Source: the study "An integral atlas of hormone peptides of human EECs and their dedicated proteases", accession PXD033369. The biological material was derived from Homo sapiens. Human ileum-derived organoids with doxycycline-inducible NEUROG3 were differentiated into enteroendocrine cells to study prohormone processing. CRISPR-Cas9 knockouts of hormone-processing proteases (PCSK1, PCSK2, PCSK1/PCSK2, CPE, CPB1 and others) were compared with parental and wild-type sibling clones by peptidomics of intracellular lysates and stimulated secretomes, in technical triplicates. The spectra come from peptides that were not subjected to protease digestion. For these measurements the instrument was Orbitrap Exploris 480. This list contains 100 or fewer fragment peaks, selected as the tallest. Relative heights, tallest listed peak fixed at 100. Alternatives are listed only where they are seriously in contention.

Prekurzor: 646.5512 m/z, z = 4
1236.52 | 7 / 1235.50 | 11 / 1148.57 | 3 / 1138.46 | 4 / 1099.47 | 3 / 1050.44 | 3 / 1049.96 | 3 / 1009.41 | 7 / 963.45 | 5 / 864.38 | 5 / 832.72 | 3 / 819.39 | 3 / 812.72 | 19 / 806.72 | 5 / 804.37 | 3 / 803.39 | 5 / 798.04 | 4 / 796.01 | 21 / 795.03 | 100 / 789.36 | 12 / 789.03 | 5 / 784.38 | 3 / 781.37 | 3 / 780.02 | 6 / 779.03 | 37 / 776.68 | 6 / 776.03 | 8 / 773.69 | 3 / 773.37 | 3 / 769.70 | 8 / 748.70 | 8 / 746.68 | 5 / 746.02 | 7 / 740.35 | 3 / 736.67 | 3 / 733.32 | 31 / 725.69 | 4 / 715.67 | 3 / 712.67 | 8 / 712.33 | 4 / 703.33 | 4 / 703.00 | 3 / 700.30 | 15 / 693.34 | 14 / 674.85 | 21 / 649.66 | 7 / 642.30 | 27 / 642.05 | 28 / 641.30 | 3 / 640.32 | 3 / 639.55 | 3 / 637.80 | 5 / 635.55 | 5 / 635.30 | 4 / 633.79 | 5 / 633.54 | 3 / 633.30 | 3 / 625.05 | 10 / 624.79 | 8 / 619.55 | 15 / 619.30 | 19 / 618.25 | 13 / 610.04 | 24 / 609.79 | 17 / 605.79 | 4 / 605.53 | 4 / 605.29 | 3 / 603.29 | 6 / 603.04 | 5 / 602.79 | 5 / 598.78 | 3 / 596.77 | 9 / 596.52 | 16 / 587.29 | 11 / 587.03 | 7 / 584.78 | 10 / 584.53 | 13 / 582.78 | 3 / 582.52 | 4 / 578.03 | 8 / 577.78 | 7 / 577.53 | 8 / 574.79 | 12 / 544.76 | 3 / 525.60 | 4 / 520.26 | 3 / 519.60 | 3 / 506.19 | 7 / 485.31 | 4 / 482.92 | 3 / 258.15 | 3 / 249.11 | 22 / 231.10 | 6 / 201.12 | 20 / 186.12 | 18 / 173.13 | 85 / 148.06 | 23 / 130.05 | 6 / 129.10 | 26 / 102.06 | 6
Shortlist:
- SLGKVGTRC[Carbamidomethyl]C[Carbamidomethyl]TKPESERMPC[Carbamidomethyl]TE | 99%
Elemental formula: C102H175N33O37S4
Precursor mass error: +1.8 ppm
Bonds covered: 13 of 21
Source protein: Albumin (ALB, P02769)
Protein positions: 452-473
Protein's organism: Bos taurus
Fragment matches: y1 148.06; y2 249.11; y4 506.19; y8 1009.41; y9 1138.46; y10 1235.50; y10++ 618.25; y17++ 1049.96; y17+++ 700.30; y18++ 1099.47; y18+++ 733.32; y19+++ 776.03; y20+++ 795.03; y20++++ 596.52; y21+++ 832.72; y21++++ 624.79; b2 201.12; b3 258.15; b5 485.31; b12++ 674.85; b14+++ 525.60; b17+++ 649.66; b18+++ 693.34; b19+++ 725.69; b20+++ 779.03; b21+++ 812.72; y1-H2O 130.05; y2-H2O 231.10; a2 173.13; prec-H2O++++ 642.05; prec-NH3++++ 642.30; internal-GK 186.12; imm(E) 102.06; y20++++ 13C 596.77; y21++++ 13C 625.05